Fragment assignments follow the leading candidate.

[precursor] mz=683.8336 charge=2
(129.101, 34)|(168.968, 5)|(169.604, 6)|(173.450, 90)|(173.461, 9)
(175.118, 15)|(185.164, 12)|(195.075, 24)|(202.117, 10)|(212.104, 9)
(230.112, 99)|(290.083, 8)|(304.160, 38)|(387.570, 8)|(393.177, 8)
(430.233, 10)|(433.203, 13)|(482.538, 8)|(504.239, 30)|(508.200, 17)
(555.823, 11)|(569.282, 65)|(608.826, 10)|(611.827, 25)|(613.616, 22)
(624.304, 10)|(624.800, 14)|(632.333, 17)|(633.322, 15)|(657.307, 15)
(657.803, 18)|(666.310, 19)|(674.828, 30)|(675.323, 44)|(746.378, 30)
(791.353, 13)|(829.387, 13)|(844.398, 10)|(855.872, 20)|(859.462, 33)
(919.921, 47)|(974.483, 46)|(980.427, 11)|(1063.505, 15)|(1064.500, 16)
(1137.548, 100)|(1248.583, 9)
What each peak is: 175.12 y1; 202.12 a2; 212.10 b2-H2O; 230.11 b2; 304.16 y2; 393.18 b3; 430.23 y7 2+; 433.20 y3; 504.24 y4; 508.20 b4; 569.28 y9 2+; 624.30 y10-H2O 2+; 624.80 y10-NH3 2+; 632.33 y5; 674.83 precursor-H2O 2+; 675.32 precursor-NH3 2+; 746.38 y6; 859.46 y7; 974.48 y8; 1063.51 b9; 1064.50 b9 isotope; 1137.55 y9; 1248.58 y10-NH3
Assignment: TQYDLNKAEER
Confidence: near certain, 99%
Calculated mass: 1365.6525 Da | Mass error: +0.1 ppm | Matched intensity: 60% | Bonds covered: 9 of 10 | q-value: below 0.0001 | Neutral mass: 1365.653 Da

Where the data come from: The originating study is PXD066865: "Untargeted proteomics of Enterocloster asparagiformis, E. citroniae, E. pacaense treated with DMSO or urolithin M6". The sample: material: cell lysate; treatment: vehicle (DMSO); time: 4 h. Digestion: trypsin. What were the spectra measured on? Orbitrap Fusion.